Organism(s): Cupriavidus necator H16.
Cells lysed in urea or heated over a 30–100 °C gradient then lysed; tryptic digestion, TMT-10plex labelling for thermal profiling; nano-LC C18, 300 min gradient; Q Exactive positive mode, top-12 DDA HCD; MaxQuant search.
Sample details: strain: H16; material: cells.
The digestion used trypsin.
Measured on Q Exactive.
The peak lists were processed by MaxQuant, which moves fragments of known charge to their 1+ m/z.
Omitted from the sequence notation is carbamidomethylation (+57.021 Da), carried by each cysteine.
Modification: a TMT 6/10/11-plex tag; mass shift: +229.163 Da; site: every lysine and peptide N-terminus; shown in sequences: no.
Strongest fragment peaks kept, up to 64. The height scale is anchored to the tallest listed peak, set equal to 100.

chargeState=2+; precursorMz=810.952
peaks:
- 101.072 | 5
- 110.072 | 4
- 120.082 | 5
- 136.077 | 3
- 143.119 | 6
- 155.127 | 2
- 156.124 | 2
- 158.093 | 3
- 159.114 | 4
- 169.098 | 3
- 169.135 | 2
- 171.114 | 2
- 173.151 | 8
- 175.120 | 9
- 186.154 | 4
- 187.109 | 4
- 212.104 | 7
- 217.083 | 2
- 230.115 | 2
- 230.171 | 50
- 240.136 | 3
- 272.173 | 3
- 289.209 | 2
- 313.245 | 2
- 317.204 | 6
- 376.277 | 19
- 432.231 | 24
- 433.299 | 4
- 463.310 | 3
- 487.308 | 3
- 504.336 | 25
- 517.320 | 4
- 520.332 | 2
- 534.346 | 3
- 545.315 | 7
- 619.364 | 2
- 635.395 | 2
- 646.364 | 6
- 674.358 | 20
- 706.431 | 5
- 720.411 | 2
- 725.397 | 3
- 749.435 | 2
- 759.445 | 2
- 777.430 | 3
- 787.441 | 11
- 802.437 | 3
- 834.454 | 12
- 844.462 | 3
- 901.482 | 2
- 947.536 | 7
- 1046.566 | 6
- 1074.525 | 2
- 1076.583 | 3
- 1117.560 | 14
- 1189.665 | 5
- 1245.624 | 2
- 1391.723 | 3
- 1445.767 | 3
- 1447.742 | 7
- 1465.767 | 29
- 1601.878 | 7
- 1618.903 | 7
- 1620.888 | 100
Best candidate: SDLELGGTDQK (90%)
Mods: only the fixed ones
Elemental formula: C63[13C]8H119N15[15N]2O25
Calculated monoisotopic mass: 1619.8772 Da
Intensity explained: 67%
Bond coverage: 10 of 10
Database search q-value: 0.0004
Protein: Tyrosine--tRNA ligase (tyrS, Q0KED1)
Protein positions: 200-210
Organism: Cupriavidus necator
Precursor neutral mass: 1619.889 Da
Order not fixed by the main ion series: none
Labelled peaks:
y1 +K: 376.277
y2 +Q: 504.336
y3 +D: 619.364
y4 +T: 720.411
y5 +G: 777.430
y6 +G: 834.454
y7 +L: 947.536
y8 +E: 1076.583
y9 +L: 1189.665
b1 +S: 317.204
b2 +D: 432.231
b3 +L: 545.315
b4 +E: 674.358
b5 +L: 787.441
b6 +G: 844.462
b7 +G: 901.482
b9 +TD: 1117.560
b10 +Q: 1245.624
y2-NH3: 487.308
a1: 289.209
a3: 517.320
a4: 646.364
a5: 759.445
precursor-NH3 2+: 802.437
precursor: 1620.888
imm. Q: 101.072
tag ion: 230.171